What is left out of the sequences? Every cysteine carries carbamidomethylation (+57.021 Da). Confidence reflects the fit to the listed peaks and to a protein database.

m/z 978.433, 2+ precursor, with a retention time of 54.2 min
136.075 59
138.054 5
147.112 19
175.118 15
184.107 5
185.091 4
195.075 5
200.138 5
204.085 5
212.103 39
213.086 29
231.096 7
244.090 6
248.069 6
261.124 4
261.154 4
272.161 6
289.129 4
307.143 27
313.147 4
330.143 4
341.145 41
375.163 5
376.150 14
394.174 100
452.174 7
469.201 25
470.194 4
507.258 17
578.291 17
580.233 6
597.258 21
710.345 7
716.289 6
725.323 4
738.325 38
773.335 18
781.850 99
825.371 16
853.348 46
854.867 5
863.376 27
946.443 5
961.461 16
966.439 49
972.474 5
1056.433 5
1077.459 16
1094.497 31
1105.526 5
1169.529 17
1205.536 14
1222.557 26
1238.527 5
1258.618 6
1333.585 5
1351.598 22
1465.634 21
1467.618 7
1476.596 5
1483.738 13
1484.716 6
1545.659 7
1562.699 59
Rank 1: ETYPNEQQLDCAISCK
Chance of being right: 0.90
Mods: only the fixed ones
Calculated monoisotopic mass: 1954.8401 Da
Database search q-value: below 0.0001
Residues whose order the peaks leave open: E1-T2
Peak annotations: y(1) +K (147.112) | y(2) +C (307.143) | y(3) +S (394.174) | y(4) +I (507.258) | y(5) +A (578.291) | y(6) +C (738.325) | y(7) +D (853.348) | y(8) +L (966.439) | y(9) +Q (1094.497) | y(10) +Q (1222.557) | y(11) +E (1351.598) | y(12) +N (1465.634) | y(13) 2+ +P (781.850) | y(14) 2+ +Y (863.376) | b(2) +ET (231.096) | b(13) (1562.699) | y(9)-NH3 (1077.459) | y(10)-NH3 (1205.536) | y(11)-H2O (1333.585) | y(13)-NH3 2+ (773.335) | y(14)-NH3 2+ (854.867) | b(2)-H2O (213.086) | b(3)-H2O (376.150) | b(6)-H2O (716.289) | b(13)-NH3 (1545.659) | internal-PN-CO (184.107) | internal-PN (212.103) | internal-NE (244.090) | internal-SC (248.069) | internal-YP (261.124) | internal-AIS (272.161) | internal-PNE (341.145) | internal-YPN (375.163) | internal-PNEQ (469.201) | internal-PNEQQ (597.258) | internal-PNEQQL (710.345) | immonium Y (136.075)

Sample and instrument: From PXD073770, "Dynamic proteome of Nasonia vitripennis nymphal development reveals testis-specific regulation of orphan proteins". The sample analysed here came from Nasonia vitripennis. enzyme=trypsin. MS/MS acquired on Q Exactive HF.